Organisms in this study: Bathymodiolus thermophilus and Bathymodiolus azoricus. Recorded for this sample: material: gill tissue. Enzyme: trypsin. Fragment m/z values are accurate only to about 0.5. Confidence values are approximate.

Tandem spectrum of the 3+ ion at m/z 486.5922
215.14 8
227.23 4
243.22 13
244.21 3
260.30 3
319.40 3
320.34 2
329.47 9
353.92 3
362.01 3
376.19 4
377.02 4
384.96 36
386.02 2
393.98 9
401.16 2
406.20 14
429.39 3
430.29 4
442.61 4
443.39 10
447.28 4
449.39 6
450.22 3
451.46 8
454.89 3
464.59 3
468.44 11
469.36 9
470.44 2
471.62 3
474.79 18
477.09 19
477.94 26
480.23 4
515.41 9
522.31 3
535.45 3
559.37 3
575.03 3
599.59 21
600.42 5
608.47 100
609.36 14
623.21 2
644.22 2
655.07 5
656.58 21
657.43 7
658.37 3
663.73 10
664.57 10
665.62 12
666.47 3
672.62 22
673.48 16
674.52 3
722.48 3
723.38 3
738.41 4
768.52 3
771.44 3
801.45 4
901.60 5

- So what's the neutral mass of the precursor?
  From (m/z − 1.00728) × 3 we get 1456.755 Da.

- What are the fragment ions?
  y4 = 447.28, y6^2 = 329.47, y7^2 = 393.98, y8 = 901.60, y8^2 = 451.46, y9^2 = 515.41, y10^2 = 608.47, y10^3 = 406.20, b2 = 243.22, b6 = 801.45, b11^2 = 656.58, y7-H2O^2 = 384.96, b5 or y11^2 = 672.62

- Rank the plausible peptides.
  IEWKDEPIKGDK (high)

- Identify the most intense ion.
  The peak at m/z 608.47 is y10^2: the last 10 residues (WKDEPIKGDK), charge 2+.

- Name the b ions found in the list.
  b2, b6 and b11.